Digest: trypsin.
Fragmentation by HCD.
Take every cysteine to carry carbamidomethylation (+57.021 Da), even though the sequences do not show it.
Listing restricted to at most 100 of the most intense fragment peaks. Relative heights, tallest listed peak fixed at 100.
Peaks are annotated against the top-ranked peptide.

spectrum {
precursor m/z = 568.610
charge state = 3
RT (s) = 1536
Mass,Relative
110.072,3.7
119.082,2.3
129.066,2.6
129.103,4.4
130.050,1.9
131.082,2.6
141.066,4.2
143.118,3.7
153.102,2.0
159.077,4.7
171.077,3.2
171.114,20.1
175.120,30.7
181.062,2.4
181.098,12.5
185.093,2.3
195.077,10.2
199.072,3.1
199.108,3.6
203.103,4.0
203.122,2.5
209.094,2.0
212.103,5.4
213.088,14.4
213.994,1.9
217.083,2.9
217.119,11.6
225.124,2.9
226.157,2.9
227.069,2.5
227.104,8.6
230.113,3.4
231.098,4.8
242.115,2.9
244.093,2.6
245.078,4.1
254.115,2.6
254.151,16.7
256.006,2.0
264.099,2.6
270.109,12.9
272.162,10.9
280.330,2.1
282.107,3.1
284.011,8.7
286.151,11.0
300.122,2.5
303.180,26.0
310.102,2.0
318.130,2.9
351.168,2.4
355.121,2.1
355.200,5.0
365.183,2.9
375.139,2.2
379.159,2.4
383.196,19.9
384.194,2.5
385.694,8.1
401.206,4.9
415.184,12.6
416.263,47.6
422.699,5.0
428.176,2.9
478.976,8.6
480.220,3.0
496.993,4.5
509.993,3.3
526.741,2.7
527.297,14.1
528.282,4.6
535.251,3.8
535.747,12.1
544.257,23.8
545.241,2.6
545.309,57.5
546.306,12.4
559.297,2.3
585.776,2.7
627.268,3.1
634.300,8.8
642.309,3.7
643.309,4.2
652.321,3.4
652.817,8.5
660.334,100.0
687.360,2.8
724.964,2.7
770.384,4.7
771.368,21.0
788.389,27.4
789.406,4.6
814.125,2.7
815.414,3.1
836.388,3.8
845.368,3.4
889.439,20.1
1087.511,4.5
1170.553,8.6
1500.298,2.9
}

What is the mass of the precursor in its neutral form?
1702.808 Da, the result of (m/z minus 1.00728) times 3.

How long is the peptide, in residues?
15 amino acid residues.

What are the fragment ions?
y5 at 660.334; y4 at 545.309; y3 at 416.263; y1 at 175.120; y6 at 788.389; y2 at 303.180; y9-H2O++ at 544.257; y6-NH3 at 771.368; b2 at 171.114; y7 at 889.439; b4-H2O at 383.196; b3-H2O at 254.151; int TE-H2O at 213.088; y4-H2O at 527.297; int EPTS at 415.184; int PT-H2O at 181.098; y2-NH3 at 286.151; b3 at 272.162; int EP at 227.104; y6-H2O++ at 385.694; int TQ-H2O at 212.103; b4 at 401.206; int TE at 231.098; int GT at 159.077; y6-H2O at 770.384; y4-NH3 at 528.282; y9-H2O at 1087.511; y5-NH3 at 643.309; int GT-H2O at 141.066; int DE at 245.078; int TE-CO at 203.103; a2 at 143.118; int PT at 199.108; int TQ at 230.113; y11++ at 652.321; int SE-H2O at 199.072; int SE at 217.083; int TSE at 318.130; int GT-CO at 131.082; int QD at 244.093; int DE-H2O at 227.069; int TSE-H2O at 300.122; b2-H2O at 153.102; int EP-H2O at 209.094

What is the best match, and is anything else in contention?
LGTEPTSETQDELQR
Reliability: confident

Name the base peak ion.
m/z: 660.334 | Ion: y5 | Description: the last 5 residues (DELQR), charge 1+

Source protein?
Nuclear valosin-containing protein-like (NVL, O15381), residues 516 to 530.

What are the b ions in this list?
b2, b3 and b4.

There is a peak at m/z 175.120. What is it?
m/z 175.120 = y1; the last residue (R), charge 1+.